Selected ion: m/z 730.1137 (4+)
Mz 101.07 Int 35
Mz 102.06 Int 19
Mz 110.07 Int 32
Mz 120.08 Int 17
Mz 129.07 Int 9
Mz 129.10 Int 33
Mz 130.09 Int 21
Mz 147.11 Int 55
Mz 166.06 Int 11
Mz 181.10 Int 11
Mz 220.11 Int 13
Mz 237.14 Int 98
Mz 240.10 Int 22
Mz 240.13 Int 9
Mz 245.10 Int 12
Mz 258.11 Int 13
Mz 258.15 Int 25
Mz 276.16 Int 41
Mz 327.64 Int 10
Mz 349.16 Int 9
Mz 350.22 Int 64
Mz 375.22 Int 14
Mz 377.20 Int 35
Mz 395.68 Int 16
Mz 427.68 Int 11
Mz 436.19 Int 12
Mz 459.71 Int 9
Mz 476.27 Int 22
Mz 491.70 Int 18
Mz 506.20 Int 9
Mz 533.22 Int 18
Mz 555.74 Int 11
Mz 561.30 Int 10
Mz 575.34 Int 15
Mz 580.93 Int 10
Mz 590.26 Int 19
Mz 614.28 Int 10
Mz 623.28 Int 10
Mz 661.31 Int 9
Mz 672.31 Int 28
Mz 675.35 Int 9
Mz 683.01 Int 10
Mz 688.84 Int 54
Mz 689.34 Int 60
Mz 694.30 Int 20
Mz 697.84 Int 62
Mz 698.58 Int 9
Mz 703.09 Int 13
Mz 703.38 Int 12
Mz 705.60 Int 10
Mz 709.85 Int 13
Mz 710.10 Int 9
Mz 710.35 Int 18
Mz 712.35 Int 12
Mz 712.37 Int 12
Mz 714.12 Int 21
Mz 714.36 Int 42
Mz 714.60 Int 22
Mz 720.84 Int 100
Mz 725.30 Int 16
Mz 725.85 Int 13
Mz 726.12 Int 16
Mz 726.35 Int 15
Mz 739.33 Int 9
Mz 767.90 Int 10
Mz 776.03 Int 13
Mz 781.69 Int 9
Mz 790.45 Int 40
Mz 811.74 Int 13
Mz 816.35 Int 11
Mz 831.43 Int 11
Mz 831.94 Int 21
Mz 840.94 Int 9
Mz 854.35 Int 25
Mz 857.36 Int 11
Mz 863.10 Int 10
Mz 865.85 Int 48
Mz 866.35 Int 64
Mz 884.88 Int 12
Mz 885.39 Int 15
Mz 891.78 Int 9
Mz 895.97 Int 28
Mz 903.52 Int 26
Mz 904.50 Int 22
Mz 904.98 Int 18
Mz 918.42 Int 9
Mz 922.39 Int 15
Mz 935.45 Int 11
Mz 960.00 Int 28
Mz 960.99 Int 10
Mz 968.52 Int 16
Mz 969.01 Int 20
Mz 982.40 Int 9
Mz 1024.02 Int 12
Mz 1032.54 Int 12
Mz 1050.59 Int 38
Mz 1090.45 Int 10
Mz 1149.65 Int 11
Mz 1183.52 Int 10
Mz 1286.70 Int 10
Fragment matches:
y1: 147.11
y2: 276.16
y3: 377.20
y4: 476.27
y5: 575.34
y8: 903.52
y9: 1050.59
y10: 1149.65
y11: 1286.70
y16(2+): 968.52
y17(2+): 1032.54
y23(3+): 891.78
b2: 245.10
b6(2+): 327.64
b7: 725.30
b8: 854.35
b8(2+): 427.68
b9: 982.40
b9(2+): 491.70
b10(2+): 555.74
b14(2+): 816.35
b15(2+): 884.88
b15(3+): 590.26
b16(3+): 623.28
b17(3+): 672.31
b20(3+): 781.69
y1-18: 129.10
y1-17: 130.09
y2-18: 258.15
y12-18(2+): 703.38
y13-17(2+): 767.90
y14-18(2+): 831.43
y14-17(2+): 831.94
y15-17(2+): 895.97
y16-17(2+): 960.00
y17-17(2+): 1024.02
b2-64: 181.10
b7-64: 661.31
parent-17(4+): 725.85
immonium Q: 101.07
immonium E: 102.06
immonium H: 110.07
immonium F: 120.08
Peptide: M(ox)PSHQGAEQQQQQHHVFISQVVTEK
Confidence in the match: 0.99
Modified residues: oxidation on M1
Monoisotopic mass: 2916.3937 Da
Mass error: +11.0 ppm
Protein's organism: Homo sapiens
Residues the ladder does not order: M1-P2, S3-G6, Q11-H14, I18-Q20
Likely interfering peptide: EQEHM(ox)INWVEK/2 at m/z 729.84, with b2 258.11, y3 375.22, y4 561.30, y5 675.35, b9 1183.52

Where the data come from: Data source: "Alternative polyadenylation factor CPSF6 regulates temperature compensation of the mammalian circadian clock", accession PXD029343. Organism(s): Homo sapiens. The sample: strain: U-2 OS; material: cells. Proteins were digested with trypsin. Acquisition details: instrument Q Exactive HF, fragmentation HCD.